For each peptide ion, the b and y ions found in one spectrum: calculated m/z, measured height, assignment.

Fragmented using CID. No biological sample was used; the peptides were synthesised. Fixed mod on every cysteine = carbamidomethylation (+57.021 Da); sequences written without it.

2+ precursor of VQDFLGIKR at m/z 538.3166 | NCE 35
175.12	7	y1
228.13	16	b2
237.16	1	y4(2+)
293.71	1	y5(2+)
303.21	9	y2
343.16	18	b3
367.24	5	y6(2+)
416.30	5	y3
424.75	16	y7(2+)
451.26	1	b8(2+)
473.32	42	y4
488.78	33	y8(2+)
490.23	6	b4
586.40	24	y5
603.31	4	b5
660.34	9	b6
733.47	38	y6
773.42	8	b7
848.50	100	y7
901.51	3	b8
976.56	3	y8

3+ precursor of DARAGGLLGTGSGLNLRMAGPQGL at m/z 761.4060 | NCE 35
236.12	1	b5(2+)
317.18	1	y3
321.17	1	b7(2+)
343.17	1	b3
414.21	8	b4
414.23	8	y4
415.22	3	y8(2+)
471.23	23	b5
471.26	23	y5
485.26	1	b11(2+)
528.78	2	b12(2+)
528.78	2	y10(2+)
542.29	4	y6
557.29	1	b13(2+)
585.33	2	y11(2+)
641.34	3	b7
657.35	1	y13(2+)
673.33	7	y7
685.86	6	y14(2+)
727.39	8	b16(2+)
736.39	2	y15(2+)
754.42	1	b8
764.90	1	y16(2+)
805.44	13	b17(2+)
811.44	1	b9
821.44	1	y17(2+)
829.43	6	y8
870.96	10	b18(2+)
906.48	100	b19(2+)
906.49	100	y19(2+)
912.49	3	b10
934.99	42	b20(2+)
935.00	42	y20(2+)
942.52	3	y9
969.51	1	b11
970.52	1	y21(2+)
1047.55	7	b22(2+)
1048.57	4	y22(2+)
1056.54	3	b12
1056.56	3	y10
1076.06	4	b23(2+)
1113.56	1	b13
1169.65	1	y11
1226.65	1	b14
1226.67	1	y12
1340.69	1	b15
1370.72	1	y14
1528.79	1	y16

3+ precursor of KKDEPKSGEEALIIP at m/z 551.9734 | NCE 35
229.15	1	y2
251.14	1	b4(2+)
257.20	1	b2
342.24	1	y3
363.71	1	b6(2+)
372.22	1	b3
407.23	1	b7(2+)
455.32	1	y4
500.26	1	b9(2+)
501.27	1	b4
526.36	1	y5
564.78	1	b10(2+)
577.33	1	y11(2+)
598.32	1	b5
600.30	1	b11(2+)
655.40	1	y6
656.84	2	b12(2+)
713.38	13	b13(2+)
726.41	1	b6
763.41	1	y14(2+)
769.92	100	b14(2+)
784.45	1	y7
813.45	1	b7
841.47	1	y8
928.50	1	y9
1153.65	1	y11
1282.69	1	y12

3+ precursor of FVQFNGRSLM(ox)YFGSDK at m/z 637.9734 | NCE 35
247.14	6	b2
262.14	1	y2
277.13	1	y5(2+)
349.17	1	y3
358.67	1	y6(2+)
375.20	5	b3
406.19	2	y4
425.22	1	b7(2+)
432.18	1	y7(2+)
468.74	1	b8(2+)
488.73	1	y8(2+)
522.27	1	b4
525.28	1	b9(2+)
532.24	1	y9(2+)
553.26	2	y5
598.80	1	b10(2+)
610.29	1	y10(2+)
638.80	1	y11(2+)
680.33	1	b11(2+)
693.34	1	b6
695.82	11	y12(2+)
716.33	3	y6
753.86	1	b12(2+)
769.36	41	y13(2+)
782.37	1	b13(2+)
825.89	3	b14(2+)
833.39	100	y14(2+)
849.44	1	b7
863.36	3	y7
882.92	4	y15(2+)
883.40	4	b15(2+)
936.47	1	b8
976.44	1	y8
1049.55	1	b9
1063.48	1	y9
1196.59	1	b10
1359.65	1	b11
1537.71	1	y13

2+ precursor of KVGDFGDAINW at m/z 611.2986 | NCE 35
205.10	19	y1
228.17	3	b2
274.15	1	b5(2+)
285.19	10	b3
319.14	51	y2
360.17	1	b7(2+)
395.69	1	b8(2+)
400.22	8	b4
432.22	6	y3
452.23	1	b9(2+)
503.26	5	y4
509.25	10	b10(2+)
547.29	7	b5
604.31	2	b6
618.29	1	y5
675.31	4	y6
719.34	8	b7
790.37	13	b8
822.38	7	y7
903.46	100	b9
937.41	1	y8
994.43	3	y9
1017.50	69	b10
1093.49	1	y10

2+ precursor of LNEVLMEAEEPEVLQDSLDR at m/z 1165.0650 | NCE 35
357.18	3	b3
403.23	2	y3
456.25	11	b4
490.26	30	y4
569.33	10	b5
586.30	2	y10(2+)
605.29	16	y5
650.82	2	y11(2+)
700.37	15	b6
715.34	6	y12(2+)
733.35	26	y6
815.38	2	y14(2+)
829.41	28	b7
846.43	80	y7
900.45	25	b8
937.45	3	y16(2+)
945.50	42	y8
986.98	5	y17(2+)
1029.49	54	b9
1051.50	7	y18(2+)
1074.54	7	y9
1108.52	6	y19(2+)
1171.60	76	y10
1255.59	2	b11
1300.64	100	y11
1384.63	6	b12
1429.68	63	y12
1483.70	30	b13
1500.72	62	y13
1596.78	15	b14
1629.76	30	y14
1724.84	7	b15
1760.80	24	y15
1839.87	5	b16
1873.88	8	y16
1926.90	2	b17
1972.95	1	y17

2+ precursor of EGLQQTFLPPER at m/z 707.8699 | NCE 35
300.16	1	b3
304.16	1	y2
379.71	1	y6(2+)
401.21	2	y3
428.21	1	b4
430.24	1	y7(2+)
494.27	1	y8(2+)
498.27	100	y4
556.27	2	b5
558.30	1	y9(2+)
611.35	10	y5
614.84	1	y10(2+)
643.35	2	y11(2+)
758.42	6	y6
804.39	3	b7
859.47	6	y7
917.47	41	b8
987.53	6	y8
1014.53	1	b9
1111.58	1	b10
1115.58	1	y9
1240.62	2	b11
1285.69	1	y11

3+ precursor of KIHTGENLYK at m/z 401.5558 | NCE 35
147.11	20	y1
190.13	5	b3(2+)
212.13	1	y3(2+)
240.65	13	b4(2+)
242.19	2	b2
269.16	9	y4(2+)
269.16	9	b5(2+)
310.18	29	y2
333.68	22	y5(2+)
333.68	22	b6(2+)
362.19	32	y6(2+)
379.25	51	b3
412.71	93	y7(2+)
423.26	12	y3
447.25	32	b8(2+)
480.29	2	b4
481.24	13	y8(2+)
528.78	95	b9(2+)
537.30	100	y4
537.31	100	b5
537.78	100	y9(2+)
666.35	29	y5
666.36	29	b6
723.37	35	y6
780.40	1	b7
824.41	9	y7
893.48	7	b8

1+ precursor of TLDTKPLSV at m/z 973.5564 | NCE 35
318.20	1	y3
330.17	9	b3
415.26	45	y4
431.21	77	b4
543.35	16	y5
559.31	43	b5
644.40	100	y6
656.36	7	b6
759.42	23	y7
769.45	43	b7
856.48	59	b8
872.51	1	y8

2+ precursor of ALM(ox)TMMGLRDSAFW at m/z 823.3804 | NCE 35
332.16	3	b3
352.17	43	y2
423.20	5	y3
433.21	3	b4
447.73	1	y7(2+)
476.24	1	y8(2+)
510.23	2	y4
511.25	3	b9(2+)
541.76	1	y9(2+)
564.25	10	b5
568.77	2	b10(2+)
607.28	3	y10(2+)
612.28	6	b11(2+)
625.26	12	y5
647.80	44	b12(2+)
657.80	1	y11(2+)
695.29	13	b6
721.34	100	b13(2+)
731.32	13	y12(2+)
752.31	7	b7
781.36	40	y6
787.86	4	y13(2+)
865.40	13	b8
894.45	9	y7
951.47	40	y8
1021.50	26	b9
1082.51	37	y9
1136.53	6	b10
1213.55	5	y10
1223.56	19	b11
1294.60	76	b12
1314.60	8	y11
1441.66	21	b13
1461.63	1	y12

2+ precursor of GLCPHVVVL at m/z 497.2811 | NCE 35
171.11	6	b2
231.17	27	y2
283.13	1	b5(2+)
330.24	2	y3
331.14	20	b3
332.21	3	y6(2+)
382.20	10	b7(2+)
412.23	35	y7(2+)
428.20	1	b4
429.31	2	y4
431.73	100	b8(2+)
468.77	8	y8(2+)
565.26	2	b5
566.37	2	y5
663.42	32	y6
664.32	15	b6
763.39	53	b7
823.45	24	y7
862.46	73	b8
936.53	1	y8

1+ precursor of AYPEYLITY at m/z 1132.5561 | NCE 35
332.16	1	b3
396.21	1	y3
461.20	3	b4
509.30	1	y4
624.27	11	b5
672.36	3	y5
737.35	48	b6
801.40	1	y6
850.43	100	b7
898.46	40	y7
951.48	54	b8
1061.52	1	y8

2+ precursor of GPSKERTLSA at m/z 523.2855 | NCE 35
155.08	3	b2
177.09	3	y2
242.11	4	b3
274.16	1	y5(2+)
290.17	1	y3
328.18	1	b6(2+)
338.68	1	y6(2+)
370.21	3	b4
378.70	3	b7(2+)
391.22	1	y4
402.73	6	y7(2+)
435.25	29	b8(2+)
446.25	7	y8(2+)
478.76	100	b9(2+)
494.77	9	y9(2+)
499.25	7	b5
547.32	9	y5
655.35	3	b6
676.36	19	y6
756.40	3	b7
804.46	7	y7
869.48	6	b8
891.49	8	y8
956.52	1	b9